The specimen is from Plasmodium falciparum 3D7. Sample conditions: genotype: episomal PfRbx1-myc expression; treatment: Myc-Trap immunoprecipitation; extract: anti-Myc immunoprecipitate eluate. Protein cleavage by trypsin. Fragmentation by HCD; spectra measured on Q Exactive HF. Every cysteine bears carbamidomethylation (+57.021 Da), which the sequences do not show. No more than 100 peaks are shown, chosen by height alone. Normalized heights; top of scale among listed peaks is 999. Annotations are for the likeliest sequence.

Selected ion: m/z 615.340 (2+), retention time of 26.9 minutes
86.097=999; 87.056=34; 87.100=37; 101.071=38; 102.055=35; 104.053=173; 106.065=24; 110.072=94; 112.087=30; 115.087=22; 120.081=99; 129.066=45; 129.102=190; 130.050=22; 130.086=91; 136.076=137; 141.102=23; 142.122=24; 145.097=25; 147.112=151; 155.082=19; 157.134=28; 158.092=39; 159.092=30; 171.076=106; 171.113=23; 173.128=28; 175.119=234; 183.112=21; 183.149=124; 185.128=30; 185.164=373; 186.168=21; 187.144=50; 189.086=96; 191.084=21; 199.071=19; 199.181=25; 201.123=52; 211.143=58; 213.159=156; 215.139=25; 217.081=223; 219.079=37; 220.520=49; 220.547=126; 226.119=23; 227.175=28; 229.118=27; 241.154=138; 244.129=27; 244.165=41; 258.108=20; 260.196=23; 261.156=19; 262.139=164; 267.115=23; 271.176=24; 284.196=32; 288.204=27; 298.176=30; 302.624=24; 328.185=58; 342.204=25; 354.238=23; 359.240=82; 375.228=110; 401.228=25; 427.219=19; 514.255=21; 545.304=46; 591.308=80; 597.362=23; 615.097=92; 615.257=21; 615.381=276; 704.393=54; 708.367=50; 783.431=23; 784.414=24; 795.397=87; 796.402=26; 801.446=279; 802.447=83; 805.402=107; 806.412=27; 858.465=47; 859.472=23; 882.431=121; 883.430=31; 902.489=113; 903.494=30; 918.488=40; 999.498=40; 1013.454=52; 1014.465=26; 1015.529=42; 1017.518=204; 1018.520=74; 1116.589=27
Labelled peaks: 175.119: y1 +R | 288.204: y2 +L | 591.308: y5 +SES | 704.393: y6 +L | 801.446: y7 +P | 401.228: y7²⁺ | 902.489: y8 +T | 1017.518: y9 +D | 1116.589: y10 +V | 213.159: b2 +IV | 328.185: b3 +D | 158.092: y1-NH3 | 271.176: y2-NH3 | 783.431: y7-H2O | 784.414: y7-NH3 | 999.498: y9-H2O | 185.164: a2 | 173.128: internal-LS-CO | 183.112: internal-LS-H2O | 183.149: internal-PL-CO | 189.086: internal-DT-CO | 199.071: internal-DT-H2O | 201.123: internal-LS | 211.143: internal-PL | 217.081: internal-DT | 298.176: internal-PLS | 427.219: internal-DTPL | 86.097: immonium L/I | 102.055: immonium E | 112.087: immonium R-NH3 | 87.100: immonium L/I+i | 186.168: a2+i | 802.447: y7+i | 903.494: y8+i | 1018.520: y9+i
Peptide: IVDTPLSESLR (99%)
Modified residues: none; Explained intensity: 50%; Backbone bonds with an ion: 8 of 10; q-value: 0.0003; Species: Plasmodium falciparum; Observed mass: 1228.665 Da; Order taken from the database: S7-S9